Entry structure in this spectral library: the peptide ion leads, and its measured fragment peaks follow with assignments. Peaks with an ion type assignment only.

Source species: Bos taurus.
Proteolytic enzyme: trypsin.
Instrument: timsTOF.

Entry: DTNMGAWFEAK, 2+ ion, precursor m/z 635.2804
347.190, 30 (y3+)
404.703, 8 (y7++)
462.210, 30 (internal-GAWF)
494.251, 19 (y4+)
502.159, 10 (b5-NH3+)
680.339, 16 (y5+)
751.380, 25 (y6+)
790.388, 11 (y7-H2O+)
808.396, 100 (y7+)
1036.446, 14 (y9-NH3+)
Confidence in the match: secure, 99%

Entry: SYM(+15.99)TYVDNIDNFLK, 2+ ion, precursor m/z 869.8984
251.102, 7 (b2+)
398.127, 7 (b3+)
412.150, 7 (internal-YM(+15.99)T)
481.171, 11 (b4-H2O+)
490.223, 5 (internal-IDNF)
499.177, 17 (b4+)
521.301, 10 (y4+)
539.271, 4 (y9++)
598.247, 7 (b5-CH4SO+)
636.326, 30 (y5+)
644.233, 21 (b5-H2O+)
662.241, 5 (b5+)
697.316, 5 (b6-CH4SO+)
749.410, 15 (y6+)
846.438, 4 (y7-NH3+)
860.905, 4 (precursor-H2O++)
861.389, 10 (precursor-NH3++)
863.456, 21 (y7+)
978.484, 66 (y8+)
1060.531, 4 (y9-NH3+)
1077.548, 100 (y9+)
1240.610, 16 (y10+)
1341.651, 26 (y11+)
1470.679, 19 (y12-H2O+)
1488.692, 31 (y12+)
1738.782, 17 (precursor+)
Confidence in the match: secure, 99%

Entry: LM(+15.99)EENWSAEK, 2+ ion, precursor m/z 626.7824
258.145, 3 (y2-H2O+)
261.127, 10 (b2+)
276.156, 3 (y2+)
277.085, 2 (internal-M(+15.99)E)
326.170, 2 (b3-CH4SO+)
347.191, 7 (y3+)
373.134, 2 (internal-EEN)
390.167, 6 (b3+)
406.125, 3 (internal-M(+15.99)EE)
434.223, 19 (y4+)
455.211, 2 (b4-CH4SO+)
519.210, 5 (b4+)
520.168, 2 (internal-M(+15.99)EEN)
569.257, 3 (b5-CH4SO+)
620.301, 14 (y5+)
633.250, 3 (b5+)
717.318, 2 (y6-NH3+)
734.343, 24 (y6+)
755.333, 2 (b6-CH4SO+)
791.333, 2 (a6+)
819.331, 4 (b6+)
842.363, 2 (b7-CH4SO+)
845.370, 5 (y7-H2O+)
863.386, 31 (y7+)
913.400, 2 (b8-CH4SO+)
959.385, 2 (b8-H2O+)
974.416, 13 (y8-H2O+)
992.429, 100 (y8+)
1042.442, 2 (b9-CH4SO+)
1075.465, 23 (y9-CH4SO+)
1121.442, 10 (y9-H2O+)
1139.463, 46 (y9+)
1252.547, 43 (precursor+)
Confidence in the match: probable, 90%

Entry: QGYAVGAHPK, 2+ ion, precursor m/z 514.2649
244.163, 54 (y2+)
321.150, 24 (a3+)
332.116, 44 (b3-NH3+)
349.154, 17 (b3+)
381.222, 50 (y3+)
403.156, 40 (b4-NH3+)
420.176, 16 (b4+)
432.703, 26 (b9-NH3++)
509.275, 71 (y5+)
608.346, 87 (y6+)
629.290, 48 (b7-H2O+)
679.384, 100 (y7+)
899.469, 50 (y9+)
Confidence in the match: secure, 99%

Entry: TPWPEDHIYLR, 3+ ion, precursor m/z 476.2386
351.202, 3 (y5++)
451.262, 39 (y3+)
464.229, 4 (b4-H2O+)
464.731, 7 (y7-NH3++)
473.238, 13 (y7++)
479.181, 24 (internal-PEDH)
512.751, 6 (y8-H2O++)
547.323, 4 (y4-NH3+)
564.343, 26 (y4+)
614.808, 10 (y9++)
701.401, 39 (y5+)
726.300, 6 (b6+)
798.409, 3 (y6-H2O+)
816.427, 42 (y6+)
927.453, 3 (y7-H2O+)
945.472, 27 (y7+)
1025.506, 6 (y8-NH3+)
1042.523, 100 (y8+)
1211.575, 22 (y9-NH3+)
Confidence in the match: secure, 99%